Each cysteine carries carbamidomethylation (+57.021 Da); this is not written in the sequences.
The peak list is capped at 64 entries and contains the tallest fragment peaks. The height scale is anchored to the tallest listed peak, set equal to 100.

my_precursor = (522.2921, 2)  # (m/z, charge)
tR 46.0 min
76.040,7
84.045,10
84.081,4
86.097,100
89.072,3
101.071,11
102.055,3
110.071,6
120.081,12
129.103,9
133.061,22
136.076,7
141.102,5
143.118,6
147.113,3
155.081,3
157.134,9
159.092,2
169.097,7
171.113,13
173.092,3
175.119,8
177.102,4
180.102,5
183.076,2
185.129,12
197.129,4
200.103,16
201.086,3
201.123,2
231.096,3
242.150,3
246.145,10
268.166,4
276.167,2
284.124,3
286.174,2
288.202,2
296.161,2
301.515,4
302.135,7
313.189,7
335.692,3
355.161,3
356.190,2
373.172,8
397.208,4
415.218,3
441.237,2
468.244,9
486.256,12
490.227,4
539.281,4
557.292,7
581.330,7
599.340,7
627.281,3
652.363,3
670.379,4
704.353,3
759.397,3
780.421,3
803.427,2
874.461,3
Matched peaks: 76.040 [y1 +G] | 133.061 [y2 +G] | 246.145 [y3 +L] | 185.129 [b2 +IA] | 286.174 [b3 +T] | 415.218 [b4 +E] | 486.256 [b5 +A] | 599.340 [b6 +L] | 670.379 [b7 +A] | 356.190 [y4-H2O] | 268.166 [b3-H2O] | 397.208 [b4-H2O] | 468.244 [b5-H2O] | 581.330 [b6-H2O] | 652.363 [b7-H2O] | 780.421 [b8-H2O] | 157.134 [a2] | 143.118 [int LG-CO] | 155.081 [int AT-H2O] | 171.113 [int LG] | 173.092 [int AT] | 183.076 [int EA-H2O] | 200.103 [int AQ] | 201.086 [int EA] | 231.096 [int TE] | 242.150 [int QL] | 284.124 [int ATE-H2O] | 302.135 [int ATE] | 313.189 [int LAQ] | 373.172 [int ATEA] | 84.045 [imm(E-H2O)] | 86.097 [imm(L/I)] | 101.071 [imm(Q)] | 102.055 [imm(E)]
Peptide: IATEALAQLGG
Confidence in the match: near certain
Other possibilities: none
Elemental formula: C45H78N12O16; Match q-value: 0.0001; Observed mass: 1042.570 Da; Order not fixed by the main ion series: I1-A2

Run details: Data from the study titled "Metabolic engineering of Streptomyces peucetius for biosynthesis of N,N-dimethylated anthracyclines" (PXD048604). This sample is of Streptomyces peucetius subsp. caesius origin. The industrial Streptomyces peucetius strain G001 was engineered with aclarubicin and rhodomycin pathway genes and a dnrS deletion to produce N,N-dimethylated anthracyclines. Label-free quantitative proteomics of the engineered strain MAG304, grown in E1 medium and harvested after 2, 3 or 4 days, was used to check whether the P450 DoxA is abundant enough. Proteins were subjected to digestion with trypsin. MS/MS on Q Exactive HF, fragmentation by HCD.